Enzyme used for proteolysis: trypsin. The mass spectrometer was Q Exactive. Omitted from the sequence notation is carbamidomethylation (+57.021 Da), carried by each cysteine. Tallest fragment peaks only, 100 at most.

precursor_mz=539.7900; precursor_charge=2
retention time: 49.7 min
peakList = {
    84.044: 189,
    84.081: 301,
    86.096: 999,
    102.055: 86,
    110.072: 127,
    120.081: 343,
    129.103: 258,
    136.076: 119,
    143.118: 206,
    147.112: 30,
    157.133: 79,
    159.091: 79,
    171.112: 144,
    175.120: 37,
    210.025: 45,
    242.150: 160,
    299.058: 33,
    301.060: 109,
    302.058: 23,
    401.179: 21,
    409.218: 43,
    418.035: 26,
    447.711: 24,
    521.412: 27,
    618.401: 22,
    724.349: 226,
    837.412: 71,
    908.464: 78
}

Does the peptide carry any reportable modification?
No modifications to list.

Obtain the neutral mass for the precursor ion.
1077.565 Da, which is the difference m/z − 1.00728 multiplied by 2.

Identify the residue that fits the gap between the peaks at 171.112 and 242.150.
The gap is 71.038, which matches alanine (A), residue mass 71.037.

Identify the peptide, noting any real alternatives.
  GLAIWEAYR, secure

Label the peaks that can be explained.
84.044 [immonium E-H2O]; 86.096 [immonium L/I]; 102.055 [immonium E]; 136.076 [immonium Y]; 143.118 [a2+]; 159.091 [immonium W]; 171.112 [b2+]; 175.120 [y1+]; 242.150 [b3+]; 409.218 [y3+]; 724.349 [y5+]; 837.412 [y6+]; 908.464 [y7+]

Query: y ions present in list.
y1, y3, y5, y6 and y7.